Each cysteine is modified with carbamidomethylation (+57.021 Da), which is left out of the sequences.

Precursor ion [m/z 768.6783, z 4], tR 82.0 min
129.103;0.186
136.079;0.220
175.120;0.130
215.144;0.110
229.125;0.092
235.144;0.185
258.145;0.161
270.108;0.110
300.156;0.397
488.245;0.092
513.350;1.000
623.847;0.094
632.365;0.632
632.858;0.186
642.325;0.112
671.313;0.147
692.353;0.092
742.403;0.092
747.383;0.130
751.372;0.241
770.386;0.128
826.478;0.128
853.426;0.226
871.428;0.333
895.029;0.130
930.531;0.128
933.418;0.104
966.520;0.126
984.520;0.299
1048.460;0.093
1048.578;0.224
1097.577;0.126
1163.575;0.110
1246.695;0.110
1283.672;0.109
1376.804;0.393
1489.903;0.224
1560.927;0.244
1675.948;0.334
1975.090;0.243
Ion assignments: y1 175.120 | b2 258.145 | int LDA 300.156 | y4 513.350 | y11-NH3++ 623.847 | y11++ 632.365 | b13++ 642.325 | b7 671.313 | b15-H2O++ 747.383 | b8 770.386 | y7 826.478 | b9-H2O 853.426 | b9 871.428 | y16++ 895.029 | y17++ 930.531 | b28+++ 966.520 | b10 984.520 | b11 1097.577 | y11-NH3 1246.695 | b13 1283.672 | y12 1376.804 | y13 1489.903 | y14 1560.927 | y15 1675.948 | y18 1975.090
Possible sequences: {"KEGNANGVTLLDALDAILPPSRPTDKPLR": 0.99}
PTMs: none
Theoretical neutral mass: 3070.6775 Da
Precursor mass error: +2.1 ppm
Matched intensity: 74%
Cleavages seen: 16 of 28
Precursor neutral mass: 3070.684 Da

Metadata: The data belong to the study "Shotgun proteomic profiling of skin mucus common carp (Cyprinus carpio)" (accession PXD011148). Sample: Cyprinus carpio. The sample: material: skin mucus; treatment: Ichthyophthirius multifiliis exposure by cohabitation; time: 1 day post-exposure; group: exposed 1 day. The digest was prepared with trypsin. Spectrometer: TripleTOF 5600.